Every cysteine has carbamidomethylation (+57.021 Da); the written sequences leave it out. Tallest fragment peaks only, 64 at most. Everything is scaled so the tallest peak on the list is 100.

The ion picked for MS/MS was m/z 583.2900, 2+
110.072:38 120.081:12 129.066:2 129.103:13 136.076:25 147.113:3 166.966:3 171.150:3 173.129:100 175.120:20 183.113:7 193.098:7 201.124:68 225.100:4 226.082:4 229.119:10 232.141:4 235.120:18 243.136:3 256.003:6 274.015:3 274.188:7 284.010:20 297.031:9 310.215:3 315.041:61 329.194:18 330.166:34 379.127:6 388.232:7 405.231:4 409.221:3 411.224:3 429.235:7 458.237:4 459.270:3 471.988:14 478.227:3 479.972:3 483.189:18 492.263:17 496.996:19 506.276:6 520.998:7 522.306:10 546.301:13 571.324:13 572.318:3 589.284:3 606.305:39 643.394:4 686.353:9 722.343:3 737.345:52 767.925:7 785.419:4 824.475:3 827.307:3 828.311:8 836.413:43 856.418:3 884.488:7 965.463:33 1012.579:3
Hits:
1. SLEVMNSMVR | 99%
Formula: C47H84N14O16S2; Mass error: +2.0 ppm; Share of listed intensity explained: 51%; Bonds covered: 8 of 9; Protein match: Tyrosine-protein phosphatase non-receptor type 14 (PTPN14, Q15678); Protein's organism: Homo sapiens; Precursor neutral mass: 1164.565 Da
Fragment annotation:
173.129 → a2
175.120 → y1
183.113 → b2-H2O
201.124 → b2
229.119 → internal EV
243.136 → internal LE
274.188 → y2
330.166 → b3
405.231 → y3
411.224 → b4-H2O
429.235 → b4
492.263 → y4
589.284 → y5-NH3
606.305 → y5
737.345 → y6
836.413 → y7
965.463 → y8

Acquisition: The sample comes from Homo sapiens. Precursors were fragmented using HCD.